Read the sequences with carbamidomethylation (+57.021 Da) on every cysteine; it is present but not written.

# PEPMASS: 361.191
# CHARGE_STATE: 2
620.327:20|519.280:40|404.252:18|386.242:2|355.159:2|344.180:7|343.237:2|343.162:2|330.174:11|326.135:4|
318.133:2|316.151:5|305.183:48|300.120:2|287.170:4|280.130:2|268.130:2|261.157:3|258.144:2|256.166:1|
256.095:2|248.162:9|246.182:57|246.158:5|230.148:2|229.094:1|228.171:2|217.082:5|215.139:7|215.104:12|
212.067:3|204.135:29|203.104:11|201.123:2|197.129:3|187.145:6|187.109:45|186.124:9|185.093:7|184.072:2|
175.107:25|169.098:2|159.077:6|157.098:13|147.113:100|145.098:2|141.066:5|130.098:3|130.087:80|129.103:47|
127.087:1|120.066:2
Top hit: TTDVTGK
Posterior probability: 99%
Modifications: none; Elemental formula: C29H52N8O13; Monoisotopic mass: 720.3654 Da; Intensity explained: 77%; Observed mass: 720.367 Da
Assignments: 129.103 is y(1)-H2O | 130.087 is y(1)-NH3 | 141.066 is int. TG-H2O | 147.113 is y(1) | 159.077 is int. TG | 175.107 is a(2) | 185.093 is b(2)-H2O | 186.124 is y(2)-H2O | 187.109 is y(2)-NH3 | 201.123 is int. VT | 203.104 is b(2) | 204.135 is y(2) | 215.104 is int. DV | 217.082 is int. TD | 258.144 is int. VTG | 287.170 is y(3)-H2O | 300.120 is b(3)-H2O | 305.183 is y(3) | 316.151 is int. TDV | 318.133 is b(3) | 386.242 is y(4)-H2O | 404.252 is y(4) | 519.280 is y(5) | 620.327 is y(6)

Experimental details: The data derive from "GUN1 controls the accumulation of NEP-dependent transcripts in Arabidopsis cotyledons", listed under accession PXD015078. The sample was prepared from Arabidopsis thaliana. Sample conditions: strain: Col-0; genotype: wild type; material: seedlings (cotyledons); treatment: none (no lincomycin); time: 6 days after sowing; extract: soluble protein fraction. Proteins were proteolysed with trypsin. The data come from Q Exactive.